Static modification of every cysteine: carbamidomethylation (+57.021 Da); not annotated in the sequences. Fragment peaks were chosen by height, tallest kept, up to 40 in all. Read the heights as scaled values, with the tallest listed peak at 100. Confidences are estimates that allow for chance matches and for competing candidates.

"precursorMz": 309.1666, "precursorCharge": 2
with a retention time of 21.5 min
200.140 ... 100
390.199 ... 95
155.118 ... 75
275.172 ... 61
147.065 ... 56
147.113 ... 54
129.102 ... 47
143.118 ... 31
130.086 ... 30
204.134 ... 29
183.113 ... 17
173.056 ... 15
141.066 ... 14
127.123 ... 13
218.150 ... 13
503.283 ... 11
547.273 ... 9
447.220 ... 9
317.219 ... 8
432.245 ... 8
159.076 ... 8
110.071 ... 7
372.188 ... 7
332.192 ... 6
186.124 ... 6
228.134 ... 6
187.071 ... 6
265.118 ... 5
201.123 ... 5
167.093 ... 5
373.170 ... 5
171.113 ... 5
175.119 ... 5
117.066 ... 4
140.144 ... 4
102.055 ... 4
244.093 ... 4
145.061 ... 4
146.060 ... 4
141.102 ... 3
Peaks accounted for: 147.11 y1; 204.13 y2; 390.20 y4; 447.22 y5; 171.11 b2; 228.13 b3; 129.10 y1-H2O; 130.09 y1-NH3; 186.12 y2-H2O; 372.19 y4-H2O; 373.17 y4-NH3; 143.12 a2; 200.14 a3; 159.08 internal GE-CO; 187.07 internal GE; 244.09 internal GGE; 102.06 imm E
Best hit: LGGEGGK
Estimated confidence: tentative, 55%

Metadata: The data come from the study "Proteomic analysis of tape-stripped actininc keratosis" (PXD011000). Sample from Homo sapiens. Sample conditions: material: skin stratum corneum (tape strip); clinical group: normal skin. Digestion: trypsin. Fragmentation: HCD; instrument: Q Exactive.